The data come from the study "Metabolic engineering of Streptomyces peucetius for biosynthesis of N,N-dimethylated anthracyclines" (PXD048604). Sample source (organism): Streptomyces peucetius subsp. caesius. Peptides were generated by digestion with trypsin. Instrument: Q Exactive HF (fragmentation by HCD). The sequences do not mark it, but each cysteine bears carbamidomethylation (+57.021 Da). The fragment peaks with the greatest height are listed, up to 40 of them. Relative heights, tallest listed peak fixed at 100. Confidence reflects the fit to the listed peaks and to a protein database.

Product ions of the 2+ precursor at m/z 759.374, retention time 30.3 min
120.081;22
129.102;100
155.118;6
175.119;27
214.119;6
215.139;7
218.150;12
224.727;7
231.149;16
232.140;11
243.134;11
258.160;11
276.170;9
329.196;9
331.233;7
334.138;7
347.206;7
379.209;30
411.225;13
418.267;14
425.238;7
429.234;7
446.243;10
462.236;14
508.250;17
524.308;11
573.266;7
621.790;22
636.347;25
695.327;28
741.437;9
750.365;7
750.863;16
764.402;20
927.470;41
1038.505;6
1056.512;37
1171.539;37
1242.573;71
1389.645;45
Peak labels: {"120.081": "Imm-F", "175.119": "y1", "232.140": "y2", "258.160": "b2-H2O", "276.170": "b2", "329.196": "b3-H2O", "334.138": "FAD internal", "347.206": "b3", "379.209": "y3", "462.236": "b4", "508.250": "y4", "573.266": "b5-H2O", "621.790": "y10^2", "636.347": "y5", "695.327": "y11^2", "750.365": "parent-H2O^2", "750.863": "parent-NH3^2", "764.402": "y6", "927.470": "y7", "1038.505": "y8-H2O", "1056.512": "y8", "1171.539": "y9", "1242.573": "y10", "1389.645": "y11"}
Peptide matches:
1. KFADEYQKEFGR (secure)
PTMs: none; Theoretical neutral mass: 1516.7310 Da; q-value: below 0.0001; Residues the ladder does not order: none